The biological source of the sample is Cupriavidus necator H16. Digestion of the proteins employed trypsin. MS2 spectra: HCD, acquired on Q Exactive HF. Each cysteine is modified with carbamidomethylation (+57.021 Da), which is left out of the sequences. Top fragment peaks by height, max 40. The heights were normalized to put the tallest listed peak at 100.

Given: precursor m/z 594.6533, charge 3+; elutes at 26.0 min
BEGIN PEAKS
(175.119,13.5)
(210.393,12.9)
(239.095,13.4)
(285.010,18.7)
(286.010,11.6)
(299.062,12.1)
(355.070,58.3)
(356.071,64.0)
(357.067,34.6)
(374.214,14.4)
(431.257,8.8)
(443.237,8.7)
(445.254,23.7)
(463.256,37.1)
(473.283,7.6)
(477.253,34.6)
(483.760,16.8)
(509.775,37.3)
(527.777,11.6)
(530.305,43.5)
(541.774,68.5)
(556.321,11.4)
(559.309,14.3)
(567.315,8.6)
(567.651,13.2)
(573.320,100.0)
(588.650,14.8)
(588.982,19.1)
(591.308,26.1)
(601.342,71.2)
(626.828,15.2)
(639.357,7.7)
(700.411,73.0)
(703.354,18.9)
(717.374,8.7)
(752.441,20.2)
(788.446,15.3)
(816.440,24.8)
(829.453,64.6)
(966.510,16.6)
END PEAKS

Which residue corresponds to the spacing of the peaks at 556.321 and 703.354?
Gap 147.033: methionine (M) with oxidation, residue mass 147.035.

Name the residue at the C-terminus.
Arginine, R.

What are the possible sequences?
RGTQLM(ox)LHEVAGVGAAR, 0.99

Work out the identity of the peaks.
precursor-CH4SO^3+ = 573.320 | y_8 = 700.411 | y_7 = 601.342 | b_9^2+ = 541.774 | y_9 = 829.453 | y_6 = 530.305 | b_8^2+ = 477.253 | b_10^2+ = 591.308 | b_7 = 816.440 | b_7-CH4SO = 752.441 | precursor-NH3^3+ = 588.982 | b_6 = 703.354 | y_10^2+ = 483.760 | y_10 = 966.510 | a_7 = 788.446 | b_11^2+ = 626.828 | precursor-H2O^3+ = 588.650 | y_4 = 374.214 | y_1 = 175.119 | b_5 = 556.321 | b_4 = 443.237 | b_6-CH4SO = 639.357 | y_5 = 473.283

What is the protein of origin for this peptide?
Probable cytosol aminopeptidase (pepA, Q0K7F5), residues 64 to 80.

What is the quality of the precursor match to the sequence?
The expected m/z is 594.6528, making the error +0.8 ppm.